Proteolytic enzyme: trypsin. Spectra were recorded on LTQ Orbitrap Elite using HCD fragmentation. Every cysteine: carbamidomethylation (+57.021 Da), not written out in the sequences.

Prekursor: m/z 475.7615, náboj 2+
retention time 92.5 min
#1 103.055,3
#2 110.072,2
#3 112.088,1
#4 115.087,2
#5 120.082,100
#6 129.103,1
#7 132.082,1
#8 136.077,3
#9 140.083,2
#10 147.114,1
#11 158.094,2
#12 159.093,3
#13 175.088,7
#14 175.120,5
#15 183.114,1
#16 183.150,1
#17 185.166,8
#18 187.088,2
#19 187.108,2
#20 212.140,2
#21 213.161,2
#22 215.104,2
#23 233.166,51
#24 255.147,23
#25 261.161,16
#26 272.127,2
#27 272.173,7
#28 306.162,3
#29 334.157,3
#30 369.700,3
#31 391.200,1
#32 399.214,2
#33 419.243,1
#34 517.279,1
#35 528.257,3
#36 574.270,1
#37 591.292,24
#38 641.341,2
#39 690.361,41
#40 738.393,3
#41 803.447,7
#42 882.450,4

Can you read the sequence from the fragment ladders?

The 2+ precursor ion, m/z 475.7615, has neutral mass 949.508 Da.

Stepping through the y ions from the C-terminus, beginning from water plus a proton (19.018):
y1 175.120: +156.102 = R
y2 272.173: +97.053 = P
y3 419.243: +147.070 = F
y5 591.292: +172.049 = a mass that would fit D + G
y6 690.361: +99.069 = V
y7 803.447: +113.086 = L/I
Step from the last y ion to MH+: 147.07 = F

Together the steps give FLV(172.049 Da)FPR, with each open stretch written as its mass. L = Leu or Ile.

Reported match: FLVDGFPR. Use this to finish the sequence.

DG weighs 172.048, for the gap of 172.049.
Whole peptide: calculated 949.502 Da, measured 949.508.

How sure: very strong
Marked peaks:
175.120,y1
272.173,y2
419.243,y3
591.292,y5
690.361,y6
803.447,y7
261.161,b2
158.094,y1-NH3
255.147,y2-NH3
574.270,y5-NH3
233.166,a2
185.166,int LV-CO
187.108,int VD-CO
213.161,int LV
215.104,int VD
272.127,int VDG
112.088,immonium R-NH3
120.082,immonium F